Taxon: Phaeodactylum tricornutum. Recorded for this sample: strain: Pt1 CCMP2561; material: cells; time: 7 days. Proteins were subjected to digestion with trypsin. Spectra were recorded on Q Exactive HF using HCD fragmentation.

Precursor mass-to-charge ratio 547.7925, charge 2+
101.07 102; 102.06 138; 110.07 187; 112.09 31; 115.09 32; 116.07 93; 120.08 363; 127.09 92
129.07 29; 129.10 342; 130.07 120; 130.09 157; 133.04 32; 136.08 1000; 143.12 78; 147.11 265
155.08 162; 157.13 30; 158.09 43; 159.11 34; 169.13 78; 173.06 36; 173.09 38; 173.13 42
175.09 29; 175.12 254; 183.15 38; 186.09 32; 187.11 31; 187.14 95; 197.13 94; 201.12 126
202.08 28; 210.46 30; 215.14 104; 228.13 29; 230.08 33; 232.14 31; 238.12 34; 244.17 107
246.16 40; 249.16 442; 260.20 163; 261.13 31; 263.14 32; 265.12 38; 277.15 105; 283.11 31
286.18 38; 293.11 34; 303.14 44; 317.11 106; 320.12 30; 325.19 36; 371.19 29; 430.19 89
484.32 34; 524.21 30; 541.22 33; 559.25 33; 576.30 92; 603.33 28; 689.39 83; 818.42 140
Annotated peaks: 102.06 E immonium; 129.10 y1-H2O; 130.09 y1-NH3; 136.08 Y immonium; 147.11 y1; 249.16 a2; 260.20 y2; 277.15 b2; 317.11 internal SND; 430.19 internal LSND; 576.30 y5; 689.39 y6; 818.42 y7
Likeliest peptide: LYELSNDIK 0.99
Modifications: none
Precursor error: +4.5 ppm
Bonds covered: 5 of 8
Observed mass: 1093.570 Da
Order not shown by the fragments: L1-Y2, S5-D7